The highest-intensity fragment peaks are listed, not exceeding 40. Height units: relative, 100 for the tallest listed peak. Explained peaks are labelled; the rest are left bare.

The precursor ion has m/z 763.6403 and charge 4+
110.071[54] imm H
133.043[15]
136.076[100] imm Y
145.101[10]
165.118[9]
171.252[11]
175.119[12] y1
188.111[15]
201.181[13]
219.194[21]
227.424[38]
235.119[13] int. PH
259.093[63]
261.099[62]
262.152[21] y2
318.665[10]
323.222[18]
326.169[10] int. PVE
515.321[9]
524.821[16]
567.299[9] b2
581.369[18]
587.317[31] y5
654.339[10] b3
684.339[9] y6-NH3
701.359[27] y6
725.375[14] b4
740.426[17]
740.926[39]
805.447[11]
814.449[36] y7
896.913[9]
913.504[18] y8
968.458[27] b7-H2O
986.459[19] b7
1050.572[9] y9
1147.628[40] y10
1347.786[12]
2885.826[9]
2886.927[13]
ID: [+304.2054]-FDSASSSYYLAAHSLPHVINPVESR
Certainty: near certain, 99%
Theoretical neutral mass: 3050.5405 Da | Observed mass: 3050.532 Da | Residues the ladder does not order: F1-D2, Y8-L15, P21-E23

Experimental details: organism=Capra hircus. Recorded for this sample: strain: Anhui white goat; material: ovary; itraq mix: prepubertal and pubertal ovaries. The digesting enzyme was trypsin. Spectrometer: Q Exactive HF.